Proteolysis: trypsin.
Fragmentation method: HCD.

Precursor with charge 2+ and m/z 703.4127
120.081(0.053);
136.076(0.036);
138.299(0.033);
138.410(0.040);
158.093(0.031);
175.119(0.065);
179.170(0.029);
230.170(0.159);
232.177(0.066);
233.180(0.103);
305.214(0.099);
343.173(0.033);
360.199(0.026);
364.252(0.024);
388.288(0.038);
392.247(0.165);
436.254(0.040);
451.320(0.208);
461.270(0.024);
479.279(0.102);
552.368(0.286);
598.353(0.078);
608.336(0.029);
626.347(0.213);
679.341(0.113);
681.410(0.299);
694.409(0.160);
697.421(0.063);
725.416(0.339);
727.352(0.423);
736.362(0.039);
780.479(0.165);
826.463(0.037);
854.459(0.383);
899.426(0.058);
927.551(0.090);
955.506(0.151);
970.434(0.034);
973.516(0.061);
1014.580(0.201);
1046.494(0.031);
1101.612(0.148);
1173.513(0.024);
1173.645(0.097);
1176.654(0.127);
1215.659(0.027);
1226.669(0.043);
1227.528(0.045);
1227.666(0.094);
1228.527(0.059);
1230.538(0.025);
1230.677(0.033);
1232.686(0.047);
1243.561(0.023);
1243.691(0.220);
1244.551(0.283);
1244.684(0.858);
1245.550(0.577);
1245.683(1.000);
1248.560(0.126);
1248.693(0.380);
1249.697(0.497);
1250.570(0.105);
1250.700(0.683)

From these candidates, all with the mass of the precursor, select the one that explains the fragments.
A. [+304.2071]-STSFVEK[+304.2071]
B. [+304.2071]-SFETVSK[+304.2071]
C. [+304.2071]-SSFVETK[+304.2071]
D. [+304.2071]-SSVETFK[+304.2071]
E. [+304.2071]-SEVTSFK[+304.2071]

The answer is [+304.2071]-SSFVETK[+304.2071], option C. Ion matches (b and y): 5 for A, 4 for B, 12 for C, 6 for D and 4 for E.

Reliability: almost certain
Explained peaks: 120.081 -> imm(F) | 305.214 -> whole tag | 364.252 -> a1 | 392.247 -> b1 | 451.320 -> y1 | 461.270 -> b2-H2O | 479.279 -> b2 | 552.368 -> y2 | 598.353 -> a3 | 608.336 -> b3-H2O | 626.347 -> b3 | 681.410 -> y3 | 694.409 -> prec-H2O++ | 697.421 -> a4 | 725.416 -> b4 | 780.479 -> y4 | 826.463 -> a5 | 854.459 -> b5 | 927.551 -> y5 | 955.506 -> b6 | 1014.580 -> y6